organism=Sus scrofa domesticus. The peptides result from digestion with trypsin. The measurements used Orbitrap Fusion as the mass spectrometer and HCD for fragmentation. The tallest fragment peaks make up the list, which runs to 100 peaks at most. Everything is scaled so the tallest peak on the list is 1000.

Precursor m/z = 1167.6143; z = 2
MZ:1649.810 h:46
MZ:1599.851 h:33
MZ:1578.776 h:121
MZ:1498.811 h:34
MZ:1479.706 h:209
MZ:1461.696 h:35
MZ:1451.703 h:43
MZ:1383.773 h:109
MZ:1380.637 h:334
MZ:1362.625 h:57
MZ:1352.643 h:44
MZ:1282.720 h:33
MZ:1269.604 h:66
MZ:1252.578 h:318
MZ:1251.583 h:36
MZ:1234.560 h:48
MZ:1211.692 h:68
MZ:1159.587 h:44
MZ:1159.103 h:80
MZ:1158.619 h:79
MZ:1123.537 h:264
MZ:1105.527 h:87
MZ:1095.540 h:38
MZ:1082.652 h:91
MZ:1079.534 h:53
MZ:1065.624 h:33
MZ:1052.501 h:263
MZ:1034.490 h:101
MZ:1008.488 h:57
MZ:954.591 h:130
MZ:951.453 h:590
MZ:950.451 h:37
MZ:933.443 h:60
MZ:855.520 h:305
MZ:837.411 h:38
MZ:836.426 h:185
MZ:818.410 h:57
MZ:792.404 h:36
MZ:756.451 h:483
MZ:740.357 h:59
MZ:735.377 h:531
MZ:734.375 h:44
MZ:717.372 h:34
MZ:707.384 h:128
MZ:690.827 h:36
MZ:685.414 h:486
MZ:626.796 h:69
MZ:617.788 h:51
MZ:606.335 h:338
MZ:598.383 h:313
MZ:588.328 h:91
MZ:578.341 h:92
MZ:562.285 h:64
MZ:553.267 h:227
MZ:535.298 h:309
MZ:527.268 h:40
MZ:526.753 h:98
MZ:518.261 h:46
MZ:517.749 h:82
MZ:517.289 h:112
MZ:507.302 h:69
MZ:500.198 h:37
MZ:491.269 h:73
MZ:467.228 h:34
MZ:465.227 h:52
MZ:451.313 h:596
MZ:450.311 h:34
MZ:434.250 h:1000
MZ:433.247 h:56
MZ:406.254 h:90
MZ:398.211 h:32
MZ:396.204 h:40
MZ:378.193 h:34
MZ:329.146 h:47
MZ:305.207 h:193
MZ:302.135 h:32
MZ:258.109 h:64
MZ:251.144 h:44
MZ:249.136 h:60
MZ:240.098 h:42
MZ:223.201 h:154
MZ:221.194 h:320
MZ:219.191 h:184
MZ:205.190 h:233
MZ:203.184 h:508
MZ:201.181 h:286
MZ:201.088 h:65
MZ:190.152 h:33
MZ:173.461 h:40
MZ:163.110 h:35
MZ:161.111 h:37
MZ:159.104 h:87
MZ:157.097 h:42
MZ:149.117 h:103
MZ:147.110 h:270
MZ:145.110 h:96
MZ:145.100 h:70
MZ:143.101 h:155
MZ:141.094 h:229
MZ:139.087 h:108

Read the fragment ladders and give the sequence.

With m/z 1167.6143 and charge 2+, the precursor has a neutral mass of 2333.214 Da.

y ladder, read from the C-terminal end, beginning with water plus a proton (19.018):
y1 451.313: +432.295 = K(+304.21)
y2 598.383: +147.070 = F
y3 685.414: +87.031 = S
y4 756.451: +71.037 = A
y5 855.520: +99.069 = V
y6 954.591: +99.071 = V
y7 1082.652: +128.061 = Q
y8 1211.692: +129.040 = E
y9 1282.720: +71.028 = A
y10 1383.773: +101.053 = T
y11 1498.811: +115.038 = D
y12 1599.851: +101.040 = T
Gap between the last y ion and the whole peptide (MH+): 734.37 = residues not identified by this step

The b ladder begins at 1.007 (a proton) and is read from the N-terminus:
b1 434.250: +433.243 = E with the terminal +304.21
b2 535.298: +101.048 = T
b3 606.335: +71.037 = A
b4 735.377: +129.042 = E
b5 836.426: +101.049 = T
b6 951.453: +115.027 = D
b7 1052.501: +101.048 = T
b8 1123.537: +71.036 = A
b9 1252.578: +129.041 = E
b10 1380.637: +128.059 = Q
b11 1479.706: +99.069 = V
b12 1578.776: +99.070 = V
b13 1649.810: +71.034 = A
Last b ion to whole peptide (MH+, less water): 666.40 = residues not identified by this step

Matched peptide: (itraq8)-ETAETDTAEQVVASFK(itraq8). Calculated mass: 2333.221 Da.

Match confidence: very high
What each peak is:
201.088 → internal-AE
240.098 → internal-EQ-H2O
258.109 → internal-EQ
302.135 → internal-TAE
329.146 → internal-AEQ
406.254 → a1
434.250 → b1
451.313 → y1
507.302 → a2
517.289 → b2-H2O
535.298 → b2
578.341 → a3
588.328 → b3-H2O
598.383 → y2
606.335 → b3
685.414 → y3
707.384 → a4
717.372 → b4-H2O
735.377 → b4
756.451 → y4
818.410 → b5-H2O
836.426 → b5
855.520 → y5
933.443 → b6-H2O
951.453 → b6
954.591 → y6
1034.490 → b7-H2O
1052.501 → b7
1065.624 → y7-NH3
1082.652 → y7
1095.540 → a8
1105.527 → b8-H2O
1123.537 → b8
1158.619 → precursor-H2O++
1159.103 → precursor-NH3++
1211.692 → y8
1234.560 → b9-H2O
1252.578 → b9
1282.720 → y9
1352.643 → a10
1362.625 → b10-H2O
1380.637 → b10
1383.773 → y10
1451.703 → a11
1461.696 → b11-H2O
1479.706 → b11
1498.811 → y11
1578.776 → b12
1599.851 → y12
1649.810 → b13